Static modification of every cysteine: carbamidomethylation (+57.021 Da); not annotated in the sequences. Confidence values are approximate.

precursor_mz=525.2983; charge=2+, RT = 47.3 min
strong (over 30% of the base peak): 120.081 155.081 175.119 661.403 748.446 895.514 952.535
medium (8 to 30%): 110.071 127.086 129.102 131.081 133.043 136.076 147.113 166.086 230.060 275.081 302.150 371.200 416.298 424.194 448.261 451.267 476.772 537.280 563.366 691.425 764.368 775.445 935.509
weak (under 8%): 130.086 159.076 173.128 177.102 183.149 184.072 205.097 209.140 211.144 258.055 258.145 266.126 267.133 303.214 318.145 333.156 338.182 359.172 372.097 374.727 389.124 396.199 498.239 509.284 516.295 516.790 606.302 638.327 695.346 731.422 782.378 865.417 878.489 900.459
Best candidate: PGFGQFIKR (very high)
Mods: none
Calculated monoisotopic mass: 1048.5818 Da
Precursor mass error: +0.2 ppm
Bond coverage: 8 of 8
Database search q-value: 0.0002
Neutral mass: 1048.582 Da
Residues the ladder does not order: none
Interpreted peaks: y1 175.119 | y2 303.214 | y3 416.298 | y4 563.366 | y5 691.425 | y6 748.446 | y6^2+ 374.727 | y7 895.514 | y7^2+ 448.261 | y8 952.535 | y8^2+ 476.772 | b2 155.081 | b3 302.150 | b4 359.172 | y6-NH3 731.422 | y7-NH3 878.489 | y8-NH3 935.509 | a2 127.086 | p-H2O^2+ 516.295 | p-NH3^2+ 516.790 | int. GF-CO 177.102 | int. GF 205.097 | int. FGQ 333.156 | Imm-F 120.081

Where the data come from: The peptides result from digestion with trypsin. Spectra were recorded on Orbitrap Exploris 480 using HCD fragmentation.